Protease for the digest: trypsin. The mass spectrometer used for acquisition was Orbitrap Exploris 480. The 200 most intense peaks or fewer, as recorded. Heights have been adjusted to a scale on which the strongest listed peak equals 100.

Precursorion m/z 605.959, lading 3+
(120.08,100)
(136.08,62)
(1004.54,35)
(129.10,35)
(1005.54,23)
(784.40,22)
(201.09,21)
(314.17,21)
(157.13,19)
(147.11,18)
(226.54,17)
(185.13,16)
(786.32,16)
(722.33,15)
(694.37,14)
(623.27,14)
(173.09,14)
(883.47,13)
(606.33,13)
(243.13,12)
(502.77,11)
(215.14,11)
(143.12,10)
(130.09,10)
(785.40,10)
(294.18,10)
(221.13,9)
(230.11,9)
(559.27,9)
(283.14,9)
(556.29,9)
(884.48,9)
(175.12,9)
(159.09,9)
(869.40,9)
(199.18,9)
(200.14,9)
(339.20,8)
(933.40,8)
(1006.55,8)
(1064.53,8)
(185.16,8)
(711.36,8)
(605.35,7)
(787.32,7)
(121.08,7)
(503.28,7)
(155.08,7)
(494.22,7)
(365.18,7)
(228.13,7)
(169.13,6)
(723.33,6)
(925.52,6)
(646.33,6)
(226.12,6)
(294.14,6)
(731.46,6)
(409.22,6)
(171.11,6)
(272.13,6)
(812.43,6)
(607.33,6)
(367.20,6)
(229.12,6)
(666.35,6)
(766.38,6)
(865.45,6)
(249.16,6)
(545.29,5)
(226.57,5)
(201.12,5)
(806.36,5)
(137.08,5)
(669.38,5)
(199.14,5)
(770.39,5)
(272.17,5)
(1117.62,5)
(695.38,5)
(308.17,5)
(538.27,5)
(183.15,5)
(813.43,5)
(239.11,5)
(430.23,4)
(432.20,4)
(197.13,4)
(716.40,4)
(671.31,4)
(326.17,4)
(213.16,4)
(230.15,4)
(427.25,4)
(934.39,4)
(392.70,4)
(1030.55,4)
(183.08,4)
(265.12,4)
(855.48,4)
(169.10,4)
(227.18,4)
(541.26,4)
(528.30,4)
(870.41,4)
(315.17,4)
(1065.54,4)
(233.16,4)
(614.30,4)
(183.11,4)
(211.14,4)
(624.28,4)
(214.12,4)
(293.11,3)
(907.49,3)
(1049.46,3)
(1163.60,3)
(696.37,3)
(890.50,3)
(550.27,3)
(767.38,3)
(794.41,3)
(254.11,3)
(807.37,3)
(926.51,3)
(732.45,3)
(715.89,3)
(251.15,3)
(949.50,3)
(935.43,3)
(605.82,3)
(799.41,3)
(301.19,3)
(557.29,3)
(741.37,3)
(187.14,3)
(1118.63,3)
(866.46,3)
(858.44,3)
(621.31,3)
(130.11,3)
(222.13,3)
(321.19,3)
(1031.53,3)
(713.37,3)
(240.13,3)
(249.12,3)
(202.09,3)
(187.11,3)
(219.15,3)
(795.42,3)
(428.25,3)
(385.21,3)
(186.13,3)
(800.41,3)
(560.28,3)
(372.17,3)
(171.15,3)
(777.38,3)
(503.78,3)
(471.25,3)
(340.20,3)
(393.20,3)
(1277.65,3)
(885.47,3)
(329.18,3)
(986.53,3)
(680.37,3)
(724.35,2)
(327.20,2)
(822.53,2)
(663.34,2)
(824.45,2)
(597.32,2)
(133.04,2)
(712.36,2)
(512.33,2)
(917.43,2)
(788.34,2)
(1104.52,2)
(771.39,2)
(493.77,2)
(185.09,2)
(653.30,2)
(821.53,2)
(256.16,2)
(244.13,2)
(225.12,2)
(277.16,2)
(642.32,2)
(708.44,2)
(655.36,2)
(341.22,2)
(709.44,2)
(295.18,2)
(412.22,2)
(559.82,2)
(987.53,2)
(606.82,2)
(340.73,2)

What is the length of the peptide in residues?
Its length is 15 residues.

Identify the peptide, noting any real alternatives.
IGHTFIDVFYEEAM[+15.9949]K
Probability correct: 0.99

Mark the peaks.
| m/z | ion |
|---|---|
| 147.11 | y1 |
| 294.14 | y2 |
| 365.18 | y3 |
| 494.22 | y4 |
| 623.27 | y5 |
| 933.40 | y7 |
| 171.11 | b2 |
| 308.17 | b3 |
| 409.22 | b4 |
| 556.29 | b5 |
| 669.38 | b6 |
| 784.40 | b7 |
| 392.70 | b7^2+ |
| 883.47 | b8 |
| 1030.55 | b9 |
| 129.10 | y1-H2O |
| 130.09 | y1-NH3 |
| 230.15 | y2-CH4SO |
| 301.19 | y3-CH4SO |
| 430.23 | y4-CH4SO |
| 722.33 | y6-CH4SO |
| 869.40 | y7-CH4SO |
| 538.27 | b5-H2O |
| 766.38 | b7-H2O |
| 865.45 | b8-H2O |
| 143.12 | a2 |
| 528.30 | a5 |
| 120.08 | imm. F |
| 136.08 | imm. Y |
| 121.08 | imm. F M+1 |
| 130.11 | y1-H2O M+1 |
| 137.08 | imm. Y M+1 |
| 393.20 | b7^2+ M+1 |
| 557.29 | b5 M+1 |
| 723.33 | y6-CH4SO M+1 |
| 785.40 | b7 M+1 |
| 866.46 | b8-H2O M+1 |
| 870.41 | y7-CH4SO M+1 |
| 884.48 | b8 M+1 |
Looks chimeric with: EAALAELLPLQKEDFK, 3+, precursor 605.67. Ions: b2 201.09, b3 272.13, b4 385.21, y5 666.35, y6 794.41, y7 907.49, y8 1004.54, y9 1117.62